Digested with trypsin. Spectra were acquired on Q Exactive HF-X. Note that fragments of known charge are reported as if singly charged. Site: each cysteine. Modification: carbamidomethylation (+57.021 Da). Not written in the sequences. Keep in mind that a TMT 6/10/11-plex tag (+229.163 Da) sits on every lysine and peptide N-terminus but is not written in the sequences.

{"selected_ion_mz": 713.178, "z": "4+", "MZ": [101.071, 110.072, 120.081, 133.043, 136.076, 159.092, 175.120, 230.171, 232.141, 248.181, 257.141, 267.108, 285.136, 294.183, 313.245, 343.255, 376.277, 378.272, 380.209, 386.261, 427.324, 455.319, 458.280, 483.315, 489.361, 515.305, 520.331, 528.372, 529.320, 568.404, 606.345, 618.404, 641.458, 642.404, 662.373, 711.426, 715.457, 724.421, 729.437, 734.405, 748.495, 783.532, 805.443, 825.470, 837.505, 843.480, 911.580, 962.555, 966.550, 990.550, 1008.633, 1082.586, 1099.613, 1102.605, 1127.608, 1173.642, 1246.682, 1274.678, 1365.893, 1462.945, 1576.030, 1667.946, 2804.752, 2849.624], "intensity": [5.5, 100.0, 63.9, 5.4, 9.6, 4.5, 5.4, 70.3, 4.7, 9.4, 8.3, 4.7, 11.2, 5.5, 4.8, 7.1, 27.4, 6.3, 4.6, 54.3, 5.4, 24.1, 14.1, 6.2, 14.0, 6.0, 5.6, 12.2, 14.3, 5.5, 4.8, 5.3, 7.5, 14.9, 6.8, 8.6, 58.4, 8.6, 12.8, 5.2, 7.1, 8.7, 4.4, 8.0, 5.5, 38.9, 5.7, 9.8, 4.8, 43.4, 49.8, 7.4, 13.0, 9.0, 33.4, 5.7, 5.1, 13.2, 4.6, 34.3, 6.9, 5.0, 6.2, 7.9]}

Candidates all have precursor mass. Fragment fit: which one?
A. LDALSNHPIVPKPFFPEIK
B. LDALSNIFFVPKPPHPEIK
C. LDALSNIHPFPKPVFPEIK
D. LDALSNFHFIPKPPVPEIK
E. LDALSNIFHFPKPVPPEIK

Option D: LDALSNFHFIPKPPVPEIK. In terms of matched b and y ions, the counts are 11 for A, 11 for B, 11 for C, 18 for D and 15 for E.

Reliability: 99%
Identified fragments: y1 = 376.277 | y2 = 489.361 | y3 = 618.404 | y4 = 715.457 | y6 = 911.580 | y7 = 1008.633 | y8 = 1365.893 | y9 = 1462.945 | y10 = 1576.030 | b1 = 343.255 | b2 = 458.280 | b3 = 529.320 | b4 = 642.404 | b5 = 729.437 | b6 = 843.480 | b7 = 990.550 | b8 = 1127.608 | b9 = 1274.678 | b5-H2O = 711.426 | a7 = 962.555 | a8 = 1099.613 | a9 = 1246.682 | internal-FH-CO = 257.141 | internal-FH = 285.136 | internal-PPV = 294.183 | internal-PK-CO = 427.324 | internal-PK = 455.319 | internal-IPK = 568.404 | internal-PKPPV = 748.495 | immonium H = 110.072 | immonium F = 120.081 | intact tag = 230.171